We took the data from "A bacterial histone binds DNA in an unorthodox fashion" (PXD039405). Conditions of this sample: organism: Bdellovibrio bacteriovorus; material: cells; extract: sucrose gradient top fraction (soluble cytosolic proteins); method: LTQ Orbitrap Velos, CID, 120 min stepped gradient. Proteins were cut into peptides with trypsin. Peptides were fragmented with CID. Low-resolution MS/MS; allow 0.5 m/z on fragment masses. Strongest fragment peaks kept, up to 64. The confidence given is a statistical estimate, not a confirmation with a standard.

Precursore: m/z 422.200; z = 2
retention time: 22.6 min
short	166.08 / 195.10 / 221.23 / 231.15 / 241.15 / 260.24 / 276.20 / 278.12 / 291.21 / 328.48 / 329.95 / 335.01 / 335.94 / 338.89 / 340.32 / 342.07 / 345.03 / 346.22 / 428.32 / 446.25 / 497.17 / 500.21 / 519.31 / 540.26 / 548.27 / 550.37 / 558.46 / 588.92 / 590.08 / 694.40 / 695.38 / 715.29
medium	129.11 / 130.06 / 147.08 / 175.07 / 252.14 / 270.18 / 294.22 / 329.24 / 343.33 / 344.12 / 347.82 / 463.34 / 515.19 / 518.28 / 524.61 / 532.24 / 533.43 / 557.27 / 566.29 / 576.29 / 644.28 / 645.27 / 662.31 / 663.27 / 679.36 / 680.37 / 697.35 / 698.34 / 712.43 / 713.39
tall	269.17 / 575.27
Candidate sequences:
1) MHGHSFK: 99%
PTMs: none
Chemical formula: C37H54N12O9S
Monoisotopic mass: 842.3857 Da
Share of listed intensity explained: 61%
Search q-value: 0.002
Order not shown by the fragments: none
Annotated peaks: 147.08 y(1), 294.22 y(2), 518.28 y(4), 575.27 y(5), 712.43 y(6), 269.17 b(2), 463.34 b(4), 550.37 b(5), 697.35 b(6), 129.11 y(1)-H2O, 276.20 y(2)-H2O, 557.27 y(5)-H2O, 694.40 y(6)-H2O, 347.82 y(6)-H2O^2+, 252.14 b(2)-NH3, 532.24 b(5)-H2O, 679.36 b(6)-H2O, 241.15 a(2), 519.31 y(4) iso1, 558.46 y(5)-H2O iso1, 576.29 y(5) iso1, 698.34 b(6) iso1, 713.39 y(6) iso1